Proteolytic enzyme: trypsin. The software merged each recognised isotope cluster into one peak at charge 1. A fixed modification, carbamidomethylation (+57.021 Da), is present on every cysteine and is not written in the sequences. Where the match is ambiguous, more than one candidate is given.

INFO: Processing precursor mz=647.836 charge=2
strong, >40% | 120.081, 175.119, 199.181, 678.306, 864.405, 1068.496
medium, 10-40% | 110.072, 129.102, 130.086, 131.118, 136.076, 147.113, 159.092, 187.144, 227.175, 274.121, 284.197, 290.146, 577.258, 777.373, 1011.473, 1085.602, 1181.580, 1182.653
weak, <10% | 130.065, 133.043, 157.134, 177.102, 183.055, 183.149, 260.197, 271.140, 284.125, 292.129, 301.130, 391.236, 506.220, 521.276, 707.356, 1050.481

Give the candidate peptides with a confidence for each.
- ILGFSVTASEDR	very high, 99%

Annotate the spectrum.
| m/z | ion |
|---|---|
| 120.081 | immonium F |
| 175.119 | y1 |
| 199.181 | a2 |
| 227.175 | b2 |
| 274.121 | int(GFS-18) |
| 284.197 | b3 |
| 290.146 | y2 |
| 292.129 | int(GFS) |
| 506.220 | y4 |
| 577.258 | y5 |
| 678.306 | y6 |
| 777.373 | y7 |
| 864.405 | y8 |
| 1011.473 | y9 |
| 1050.481 | y10-18 |
| 1068.496 | y10 |
| 1181.580 | y11 |

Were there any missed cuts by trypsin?
None.

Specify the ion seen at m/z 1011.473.
At m/z 1011.473 the ion is y9, which denotes the last 9 residues (FSVTASEDR), charge 1+.

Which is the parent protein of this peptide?
GRB10-interacting GYF protein 2 isoform X1 (LOC118265250, A0A9R0E7U9, Spodoptera frugiperda), residues 1567 to 1578.